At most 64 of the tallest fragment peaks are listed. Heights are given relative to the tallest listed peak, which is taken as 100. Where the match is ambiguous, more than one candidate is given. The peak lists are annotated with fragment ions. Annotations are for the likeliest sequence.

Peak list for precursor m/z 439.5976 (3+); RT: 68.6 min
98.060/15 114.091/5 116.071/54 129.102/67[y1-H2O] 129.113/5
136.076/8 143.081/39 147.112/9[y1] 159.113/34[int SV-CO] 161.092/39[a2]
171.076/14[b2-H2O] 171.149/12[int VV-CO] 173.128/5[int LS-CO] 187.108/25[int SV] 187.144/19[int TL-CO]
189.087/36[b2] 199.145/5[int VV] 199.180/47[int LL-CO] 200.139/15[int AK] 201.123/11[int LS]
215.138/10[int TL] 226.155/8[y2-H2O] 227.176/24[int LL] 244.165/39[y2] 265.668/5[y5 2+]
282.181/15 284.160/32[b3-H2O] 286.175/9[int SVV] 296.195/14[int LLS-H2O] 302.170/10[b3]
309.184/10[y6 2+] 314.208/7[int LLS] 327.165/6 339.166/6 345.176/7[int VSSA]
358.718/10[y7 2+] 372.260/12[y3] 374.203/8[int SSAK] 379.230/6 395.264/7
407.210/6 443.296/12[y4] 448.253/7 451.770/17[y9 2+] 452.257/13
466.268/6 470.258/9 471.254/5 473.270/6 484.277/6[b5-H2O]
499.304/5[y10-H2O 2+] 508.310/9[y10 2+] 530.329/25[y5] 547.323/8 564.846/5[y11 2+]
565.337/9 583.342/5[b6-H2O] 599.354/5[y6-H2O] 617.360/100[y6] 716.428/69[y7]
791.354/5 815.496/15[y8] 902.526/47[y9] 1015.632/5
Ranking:
#1 STLLSVVSSAKPK (prob. 0.99)
Mods: none
Theoretical neutral mass: 1315.7711 Da
Error: -0.1 ppm
Explained intensity: 78%
Bond coverage: 11 of 12
Species: Bacillus atrophaeus
Observed mass: 1315.771 Da
Stretches of unproven order: S1-T2

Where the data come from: Taxonomy: Bacillus atrophaeus ATCC 9372. Sample details: strain: ATCC 9372; material: spores; extract: SDS-PAGE single band, trypsin digest. Digestion: trypsin. Tandem mass spectra were obtained on Q Exactive HF.